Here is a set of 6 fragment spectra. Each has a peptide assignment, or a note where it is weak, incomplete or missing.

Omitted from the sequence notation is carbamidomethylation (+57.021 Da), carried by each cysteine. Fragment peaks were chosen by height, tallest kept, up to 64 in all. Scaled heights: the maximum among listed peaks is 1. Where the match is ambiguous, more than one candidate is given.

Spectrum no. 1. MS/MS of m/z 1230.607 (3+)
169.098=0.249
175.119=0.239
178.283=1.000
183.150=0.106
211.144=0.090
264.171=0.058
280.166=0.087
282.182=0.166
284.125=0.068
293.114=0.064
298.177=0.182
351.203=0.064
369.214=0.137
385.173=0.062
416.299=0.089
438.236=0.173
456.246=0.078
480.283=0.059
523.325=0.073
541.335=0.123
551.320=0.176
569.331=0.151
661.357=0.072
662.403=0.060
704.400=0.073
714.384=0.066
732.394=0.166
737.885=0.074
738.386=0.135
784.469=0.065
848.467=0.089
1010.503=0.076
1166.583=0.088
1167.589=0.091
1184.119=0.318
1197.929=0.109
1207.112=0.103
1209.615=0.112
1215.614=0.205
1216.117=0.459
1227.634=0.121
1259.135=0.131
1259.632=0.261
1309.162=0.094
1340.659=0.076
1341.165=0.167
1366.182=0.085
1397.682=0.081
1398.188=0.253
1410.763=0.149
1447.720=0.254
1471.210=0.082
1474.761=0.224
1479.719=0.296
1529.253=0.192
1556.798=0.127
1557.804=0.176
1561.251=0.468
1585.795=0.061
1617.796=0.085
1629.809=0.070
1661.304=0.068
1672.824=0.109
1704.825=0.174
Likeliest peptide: APISSLYYNYWPGKAEYEVPGETIEGEMVLKR
Chance of being right: 40%
Could also be: none of these, probability 60%
Ions assigned: 169.098 is b2 | 175.119 is y1 | 183.150 is internal PI-CO | 211.144 is internal PI | 264.171 is b3-H2O | 280.166 is internal PIS-H2O | 282.182 is b3 | 284.125 is internal PGE | 293.114 is internal EY | 298.177 is internal PIS | 351.203 is b4-H2O | 369.214 is b4 | 385.173 is internal PGET | 416.299 is y3 | 438.236 is b5-H2O | 456.246 is b5 | 541.335 is a6 | 551.320 is b6-H2O | 569.331 is b6 | 661.357 is internal PISSLY | 704.400 is a7 | 714.384 is b7-H2O | 732.394 is b7 | 1166.583 is y21++ | 1259.632 is y22++ | 1341.165 is y23++ | 1398.188 is y24++ | 1471.210 is y25-NH3++ | 1479.719 is y25++ | 1561.251 is y26++ | 1617.796 is y27++ | 1661.304 is y28++ | 1704.825 is y29++

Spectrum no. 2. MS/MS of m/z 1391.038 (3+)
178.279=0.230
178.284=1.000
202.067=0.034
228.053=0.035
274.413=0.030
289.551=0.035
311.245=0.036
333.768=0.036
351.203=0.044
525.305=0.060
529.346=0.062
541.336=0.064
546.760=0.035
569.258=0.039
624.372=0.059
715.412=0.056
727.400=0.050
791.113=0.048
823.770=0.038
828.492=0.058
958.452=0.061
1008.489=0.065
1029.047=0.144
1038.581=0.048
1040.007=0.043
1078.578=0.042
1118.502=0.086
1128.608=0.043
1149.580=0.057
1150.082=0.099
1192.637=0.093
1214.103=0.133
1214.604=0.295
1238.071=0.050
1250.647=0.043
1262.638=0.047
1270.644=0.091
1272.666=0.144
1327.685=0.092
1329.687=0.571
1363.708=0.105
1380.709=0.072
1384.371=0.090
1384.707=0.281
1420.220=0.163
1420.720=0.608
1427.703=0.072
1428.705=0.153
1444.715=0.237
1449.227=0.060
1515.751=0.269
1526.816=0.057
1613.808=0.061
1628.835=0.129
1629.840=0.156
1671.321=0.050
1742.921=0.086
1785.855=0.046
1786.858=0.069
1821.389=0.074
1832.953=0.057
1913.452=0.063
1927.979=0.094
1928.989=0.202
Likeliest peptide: NQGTCYNQRPIVSVGNEVVKGEILADGPSMELGELALGR
Chance of being right: 90%
Order taken from the database: N1-K20, G21-I23, P28-E31, G33-E34, L35-R39
Ions assigned: 529.346 is y5 | 715.412 is y7 | 828.492 is y8 | 1272.666 is y12 | 1329.687 is y13 | 1444.715 is y14 | 1515.751 is y15 | 1628.835 is y16 | 1629.840 is y16 iso1 | 1927.979 is y19 | 1928.989 is y19 iso1

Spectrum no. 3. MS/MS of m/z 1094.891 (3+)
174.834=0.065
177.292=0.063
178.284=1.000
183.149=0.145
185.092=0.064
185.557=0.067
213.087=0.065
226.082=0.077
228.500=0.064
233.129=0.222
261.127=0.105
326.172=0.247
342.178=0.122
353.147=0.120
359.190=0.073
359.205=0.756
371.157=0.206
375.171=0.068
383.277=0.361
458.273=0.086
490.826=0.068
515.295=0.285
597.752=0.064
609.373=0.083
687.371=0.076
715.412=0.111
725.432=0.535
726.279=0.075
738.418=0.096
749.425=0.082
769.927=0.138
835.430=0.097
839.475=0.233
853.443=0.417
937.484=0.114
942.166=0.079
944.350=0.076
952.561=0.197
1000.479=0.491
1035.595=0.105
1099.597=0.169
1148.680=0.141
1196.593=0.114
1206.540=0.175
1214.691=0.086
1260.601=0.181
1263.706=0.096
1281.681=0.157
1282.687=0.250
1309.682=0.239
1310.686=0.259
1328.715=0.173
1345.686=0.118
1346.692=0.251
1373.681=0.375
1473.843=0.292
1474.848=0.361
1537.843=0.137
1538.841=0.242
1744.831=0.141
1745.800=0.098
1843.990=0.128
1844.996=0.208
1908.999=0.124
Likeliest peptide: RILPEEDMPYMPDGTPIDIM(+15.99)LNPLGVPSR
Chance of being right: 60%
Could also be: RILPEEDM(+15.99)PYMPDGTPIDIMLNPLGVPSR, probability 30%
Too few site-determining ions to place the modification firmly.
Ions assigned under the best match: 326.172 is internal PID | 342.178 is y3-NH3 | 359.205 is y3 | 371.157 is internal PDGT | 375.171 is internal M(+15.99)LN | 383.277 is b3 | 458.273 is y4 | 515.295 is y5 | 609.373 is b5 | 725.432 is y7 | 738.418 is b6 | 835.430 is b7-H2O | 839.475 is y8 | 853.443 is b7 | 952.561 is y9 | 1035.595 is y10-CH4SO | 1099.597 is y10 | 1148.680 is y11-CH4SO | 1263.706 is y12-CH4SO | 1310.686 is y12-NH3 | 1473.843 is y14-CH4SO | 1474.848 is y14-CH4SO iso1 | 1537.843 is y14 | 1538.841 is y14 iso1 | 1745.800 is b15 | 1843.990 is y18-CH4SO | 1844.996 is y18-CH4SO iso1

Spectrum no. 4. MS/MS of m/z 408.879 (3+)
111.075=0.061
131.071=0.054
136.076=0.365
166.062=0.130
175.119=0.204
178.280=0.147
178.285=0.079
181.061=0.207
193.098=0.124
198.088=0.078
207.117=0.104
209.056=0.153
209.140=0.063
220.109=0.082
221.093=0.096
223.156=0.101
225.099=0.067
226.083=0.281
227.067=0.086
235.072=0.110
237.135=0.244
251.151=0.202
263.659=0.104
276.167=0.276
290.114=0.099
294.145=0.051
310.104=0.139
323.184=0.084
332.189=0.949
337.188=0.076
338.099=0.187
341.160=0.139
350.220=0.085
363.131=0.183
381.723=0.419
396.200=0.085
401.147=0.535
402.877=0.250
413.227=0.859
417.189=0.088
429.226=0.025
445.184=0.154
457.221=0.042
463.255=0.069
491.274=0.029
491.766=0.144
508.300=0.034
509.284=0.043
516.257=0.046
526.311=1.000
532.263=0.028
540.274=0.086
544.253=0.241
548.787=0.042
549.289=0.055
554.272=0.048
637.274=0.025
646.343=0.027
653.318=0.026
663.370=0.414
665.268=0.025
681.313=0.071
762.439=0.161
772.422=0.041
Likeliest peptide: QNGYVHLHTR
Chance of being right: 99%
Order taken from the database: none
Ions assigned: 136.076 is immonium Y | 175.119 is y1 | 193.098 is internal GY-CO | 207.117 is y3++ | 209.140 is internal VH-CO | 221.093 is internal GY | 223.156 is internal HL-CO | 225.099 is b2-H2O | 226.083 is b2-NH3 | 237.135 is internal VH | 251.151 is internal HL | 263.659 is y4++ | 276.167 is y2 | 323.184 is y5-H2O++ | 332.189 is y5++ | 341.160 is b6-H2O++ | 350.220 is internal VHL | 381.723 is y6++ | 396.200 is y3-NH3 | 402.877 is p-H2O+++ | 413.227 is y3 | 445.184 is b4-H2O | 457.221 is internal GYVH | 463.255 is y7++ | 491.766 is y8++ | 508.300 is y4-H2O | 509.284 is y4-NH3 | 526.311 is y4 | 540.274 is y9-NH3++ | 544.253 is b5-H2O | 548.787 is y9++ | 549.289 is y9++ iso1 | 646.343 is y5-NH3 | 663.370 is y5 | 681.313 is b6-H2O | 762.439 is y6

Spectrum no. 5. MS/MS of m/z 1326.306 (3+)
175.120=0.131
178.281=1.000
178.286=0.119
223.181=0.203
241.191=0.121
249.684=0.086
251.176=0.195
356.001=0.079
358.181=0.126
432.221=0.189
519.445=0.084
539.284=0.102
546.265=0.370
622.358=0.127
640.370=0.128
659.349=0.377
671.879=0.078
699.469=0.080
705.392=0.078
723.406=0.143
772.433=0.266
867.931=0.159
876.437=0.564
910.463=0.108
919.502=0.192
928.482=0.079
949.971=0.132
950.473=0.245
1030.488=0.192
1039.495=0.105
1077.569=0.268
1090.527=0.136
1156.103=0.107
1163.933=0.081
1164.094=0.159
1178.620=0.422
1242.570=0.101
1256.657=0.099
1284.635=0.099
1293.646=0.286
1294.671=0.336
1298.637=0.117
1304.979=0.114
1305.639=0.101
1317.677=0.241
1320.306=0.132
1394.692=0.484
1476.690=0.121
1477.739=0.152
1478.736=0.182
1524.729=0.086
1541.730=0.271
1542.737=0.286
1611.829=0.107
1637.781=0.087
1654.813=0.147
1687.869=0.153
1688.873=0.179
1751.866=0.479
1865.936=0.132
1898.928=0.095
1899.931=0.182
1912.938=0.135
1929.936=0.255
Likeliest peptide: LQN(+0.98)KETGELKEQEVFMGDFPLM(+15.99)TESGTFIINGAER isolated at M+1
Chance of being right: 45%
Could also be: LQ(+0.98)NKETGELKEQEVFMGDFPLM(+15.99)TESGTFIINGAER isolated at M+1, probability 15%; LQNKETGELKEQ(+0.98)EVFMGDFPLM(+15.99)TESGTFIINGAER isolated at M+1, probability 15%; LQNKETGELKEQEVFMGDFPLM(+15.99)TESGTFIINGAER isolated at M+2, probability 10%
Either deamidation, or the instrument picked a heavier isotope.
Ions assigned under the best match: 175.120 is y1 | 358.181 is b6++ | 432.221 is y4 | 539.284 is y10++ | 546.265 is y5 | 659.349 is y6 | 772.433 is y7 | 867.931 is y16-NH3++ | 876.437 is y16++ | 919.502 is y8 | 949.971 is y17++ | 950.473 is y17++ iso1 | 1030.488 is b18-H2O++ | 1039.495 is b18++ | 1077.569 is y10 | 1293.646 is y12 | 1320.306 is p-NH3+++ | 1394.692 is y13 | 1477.739 is y14-CH4SO | 1478.736 is y14-CH4SO iso1 | 1541.730 is y14 | 1542.737 is y14 iso1 | 1637.781 is y15-NH3 | 1654.813 is y15 | 1687.869 is y16-CH4SO | 1688.873 is y16-CH4SO iso1 | 1751.866 is y16 | 1898.928 is y17 | 1899.931 is y17 iso1

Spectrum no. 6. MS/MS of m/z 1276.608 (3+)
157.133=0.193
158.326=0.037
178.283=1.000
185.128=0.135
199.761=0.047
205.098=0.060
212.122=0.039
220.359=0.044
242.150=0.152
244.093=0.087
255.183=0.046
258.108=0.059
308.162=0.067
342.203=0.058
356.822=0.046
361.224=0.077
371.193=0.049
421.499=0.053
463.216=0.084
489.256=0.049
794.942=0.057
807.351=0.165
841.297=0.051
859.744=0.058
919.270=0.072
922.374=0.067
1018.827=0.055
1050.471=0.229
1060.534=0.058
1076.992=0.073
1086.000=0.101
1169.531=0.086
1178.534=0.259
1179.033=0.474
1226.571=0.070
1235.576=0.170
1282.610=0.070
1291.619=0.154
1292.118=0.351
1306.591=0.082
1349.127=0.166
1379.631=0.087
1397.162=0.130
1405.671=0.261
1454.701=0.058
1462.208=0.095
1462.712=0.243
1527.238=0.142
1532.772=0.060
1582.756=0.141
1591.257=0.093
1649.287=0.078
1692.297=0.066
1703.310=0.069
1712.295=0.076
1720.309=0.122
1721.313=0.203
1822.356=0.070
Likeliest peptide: ALGFGSDQEILDLIGENEYLRN(+0.98)TLDKDNTENSDK
Chance of being right: 60%
Could also be: ALGFGSDQEILDLIGEN(+0.98)EYLRNTLDKDNTENSDK, probability 25%; none of these, probability 15%
Too few site-determining ions to place the modification firmly.
Ions assigned under the best match: 157.133 is a2 | 185.128 is b2 | 242.150 is b3 | 342.203 is internal ILD | 371.193 is internal QEI | 463.216 is y4 | 807.351 is y7 | 922.374 is y8 | 1050.471 is y9 | 1076.992 is y18-NH3++ | 1169.531 is y20-H2O++ | 1178.534 is y20++ | 1179.033 is y20++ iso1 | 1226.571 is y21-NH3++ | 1282.610 is y22-H2O++ | 1291.619 is y22++ | 1292.118 is y22++ iso1 | 1349.127 is y23++ | 1379.631 is y12 | 1397.162 is y24-NH3++ | 1405.671 is y24++ | 1462.208 is y25++ | 1462.712 is y25++ iso1 | 1720.309 is y30++ | 1822.356 is y32++

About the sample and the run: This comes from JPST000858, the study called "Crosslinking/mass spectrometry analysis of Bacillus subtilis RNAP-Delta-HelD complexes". The proteins underwent trypsin digestion. For these measurements the instrument was Orbitrap Fusion Lumos.